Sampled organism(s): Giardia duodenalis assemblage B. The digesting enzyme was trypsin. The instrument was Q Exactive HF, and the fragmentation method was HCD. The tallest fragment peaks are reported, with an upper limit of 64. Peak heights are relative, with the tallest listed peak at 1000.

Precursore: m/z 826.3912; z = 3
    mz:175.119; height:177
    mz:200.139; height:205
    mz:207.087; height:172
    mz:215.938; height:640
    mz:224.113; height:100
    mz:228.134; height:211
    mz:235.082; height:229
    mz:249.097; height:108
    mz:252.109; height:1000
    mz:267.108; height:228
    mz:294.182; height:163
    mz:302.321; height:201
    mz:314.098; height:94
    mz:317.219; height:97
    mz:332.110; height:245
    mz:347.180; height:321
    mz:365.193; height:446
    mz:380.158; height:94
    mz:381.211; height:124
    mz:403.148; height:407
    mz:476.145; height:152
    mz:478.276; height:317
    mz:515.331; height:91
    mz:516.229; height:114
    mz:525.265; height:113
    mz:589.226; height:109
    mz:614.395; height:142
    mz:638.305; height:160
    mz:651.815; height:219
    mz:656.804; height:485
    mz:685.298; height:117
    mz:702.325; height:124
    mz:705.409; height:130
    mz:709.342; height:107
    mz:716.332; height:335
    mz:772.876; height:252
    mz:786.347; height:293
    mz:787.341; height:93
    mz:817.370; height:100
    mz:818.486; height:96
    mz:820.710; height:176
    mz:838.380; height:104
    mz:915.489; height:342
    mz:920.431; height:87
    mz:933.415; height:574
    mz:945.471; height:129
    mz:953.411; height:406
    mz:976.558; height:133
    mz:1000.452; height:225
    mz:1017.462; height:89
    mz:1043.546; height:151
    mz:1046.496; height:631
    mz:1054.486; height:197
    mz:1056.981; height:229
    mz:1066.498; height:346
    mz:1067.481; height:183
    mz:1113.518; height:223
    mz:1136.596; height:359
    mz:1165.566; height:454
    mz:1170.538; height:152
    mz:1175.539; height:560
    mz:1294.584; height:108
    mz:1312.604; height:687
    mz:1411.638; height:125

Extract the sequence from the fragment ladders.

The precursor, m/z 826.3912 with charge state 3+, has neutral mass 2476.152 Da.

The y-ion series, read from the C-terminus, with a start of 19.018 (water plus a proton):
y2 294.182: +275.164 = a gap (could be F + K, in either order)
y3 381.211: +87.029 = S
y5 525.265: +144.054 = a gap (could be G + S, in either order)
y6 685.298: +160.033 = C(+57.02)
y7 786.347: +101.049 = T
y8 933.415: +147.068 = F
y9 1046.496: +113.081 = L/I
y10 1175.539: +129.043 = E
y11 1312.604: +137.065 = H
Beyond the last y ion, up to the whole peptide (MH+): 1164.56 = an open gap

b series read N-terminus first; origin at a proton (1.007):
b2 252.109: +251.102 = a gap (could be H + N, in either order)
b3 365.193: +113.084 = L/I
b4 478.276: +113.083 = L/I
b5 638.305: +160.029 = C(+57.02)
b6 709.342: +71.037 = A
b7 838.380: +129.038 = E
b8 953.411: +115.031 = D
b9 1066.498: +113.087 = L/I
b10 1165.566: +99.068 = V

Sequence with mass gaps: [251.102 Da]LLC(+57.02)AEDLVHELFTC(+57.02)[144.054 Da]S[275.164 Da]. Any L could be I.

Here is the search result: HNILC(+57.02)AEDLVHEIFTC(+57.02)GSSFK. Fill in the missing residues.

251.102 Da is HN, whose residues add up to 251.102.
144.054 Da is GS, whose residues add up to 144.053.
275.164 Da is FK, whose residues add up to 275.163.
The peptide's calculated mass is 2476.152 Da.

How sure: 99%
Fragment assignments:
200.139 → int NI-28
224.113 → a2
228.134 → int NI
235.082 → b2-17
249.097 → int HE-18
252.109 → b2
267.108 → int HE
294.182 → y2
347.180 → b3-18
365.193 → b3
381.211 → y3
476.145 → int C(+57.02)AED
478.276 → b4
525.265 → y5
638.305 → b5
651.815 → b11^2
656.804 → y11^2
685.298 → y6
709.342 → b6
716.332 → b12^2
772.876 → b13^2
786.347 → y7
820.710 → parent-17^3
838.380 → b7
920.431 → y16^2
933.415 → y8
953.411 → b8
1000.452 → y17^2
1046.496 → y9
1056.981 → y18^2
1066.498 → b9
1113.518 → y19^2
1165.566 → b10
1170.538 → y20^2
1175.539 → y10
1294.584 → y11-18
1312.604 → y11